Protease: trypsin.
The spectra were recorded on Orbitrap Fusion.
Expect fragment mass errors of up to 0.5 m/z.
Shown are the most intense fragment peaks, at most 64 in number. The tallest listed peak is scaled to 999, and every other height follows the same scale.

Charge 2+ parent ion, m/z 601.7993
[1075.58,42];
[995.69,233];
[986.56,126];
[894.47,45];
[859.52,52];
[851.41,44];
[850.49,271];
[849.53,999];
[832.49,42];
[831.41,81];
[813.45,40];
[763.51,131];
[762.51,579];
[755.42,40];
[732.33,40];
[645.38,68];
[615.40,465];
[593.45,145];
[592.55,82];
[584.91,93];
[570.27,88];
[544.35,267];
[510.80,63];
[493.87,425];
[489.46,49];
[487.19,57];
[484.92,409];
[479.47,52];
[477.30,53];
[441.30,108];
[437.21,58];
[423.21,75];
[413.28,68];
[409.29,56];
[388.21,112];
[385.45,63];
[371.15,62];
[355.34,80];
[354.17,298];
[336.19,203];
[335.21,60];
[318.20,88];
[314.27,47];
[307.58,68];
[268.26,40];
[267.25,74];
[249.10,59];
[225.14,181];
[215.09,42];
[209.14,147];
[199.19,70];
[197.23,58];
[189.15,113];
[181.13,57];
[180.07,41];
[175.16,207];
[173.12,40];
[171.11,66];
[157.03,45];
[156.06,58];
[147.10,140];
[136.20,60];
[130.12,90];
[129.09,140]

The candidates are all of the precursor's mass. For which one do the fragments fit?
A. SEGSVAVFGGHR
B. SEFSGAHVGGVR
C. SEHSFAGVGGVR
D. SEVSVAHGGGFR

C
b and y ions with a match: 4 for A, 5 for B, 11 for C and 5 for D.

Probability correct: 99%
Labelled peaks: 175.16: y1 | 189.15: a2 | 199.19: b2-H2O | 314.27: y3-NH3 | 336.19: b3-H2O | 354.17: b3 | 355.34: b3+i | 371.15: y4-NH3 | 388.21: y4 | 413.28: a4 | 423.21: b4-H2O | 441.30: b4 | 484.92: y10-H2O^2 | 487.19: y5 | 493.87: y10^2 | 544.35: y6 | 570.27: b5-H2O | 615.40: y7 | 762.51: y8 | 763.51: y8+i | 831.41: y9-H2O | 849.53: y9 | 850.49: y9+i | 986.56: y10